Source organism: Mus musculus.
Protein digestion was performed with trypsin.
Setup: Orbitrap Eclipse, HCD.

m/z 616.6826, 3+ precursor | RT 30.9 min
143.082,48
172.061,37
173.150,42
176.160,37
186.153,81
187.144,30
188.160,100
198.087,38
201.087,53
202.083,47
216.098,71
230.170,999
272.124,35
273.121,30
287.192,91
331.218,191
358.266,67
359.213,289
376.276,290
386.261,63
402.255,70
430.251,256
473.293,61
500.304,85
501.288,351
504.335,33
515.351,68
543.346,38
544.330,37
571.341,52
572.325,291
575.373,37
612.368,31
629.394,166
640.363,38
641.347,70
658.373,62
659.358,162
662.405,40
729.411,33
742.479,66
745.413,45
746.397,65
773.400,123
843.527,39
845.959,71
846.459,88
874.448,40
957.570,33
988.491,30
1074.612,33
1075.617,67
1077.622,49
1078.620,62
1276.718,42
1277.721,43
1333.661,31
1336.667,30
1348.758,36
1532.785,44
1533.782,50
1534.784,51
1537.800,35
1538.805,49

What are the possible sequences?
[+229.1629]-EAAASNTNTLNRK[+229.1629]
Confidence in the match: 99%

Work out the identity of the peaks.
376.276 y1; 1276.718 y9; 745.413 y12(2+); 359.213 b1; 430.251 b2; 501.288 b3; 572.325 b4; 659.358 b5; 773.400 b6; 874.448 b7; 988.491 b8; 358.266 y1-H2O; 515.351 y2-NH3; 629.394 y3-NH3; 742.479 y4-NH3; 843.527 y5-NH3; 957.570 y6-NH3; 641.347 b5-H2O; 331.218 a1; 402.255 a2; 473.293 a3; 544.330 a4; 846.459 a7; 143.082 int AA; 198.087 int NT-H2O; 202.083 int SN; 216.098 int NT; 273.121 int ASN; 230.170 intact tag; 1277.721 y9+i
Probable co-eluting peptide: [+229.1629]-GVNASAQK[+229.1629] (2+), giving 386.261 b2; 500.304 b3; 504.335 y2; 571.341 b4; 575.373 y3; 658.373 b5; 662.405 y4; 729.411 b6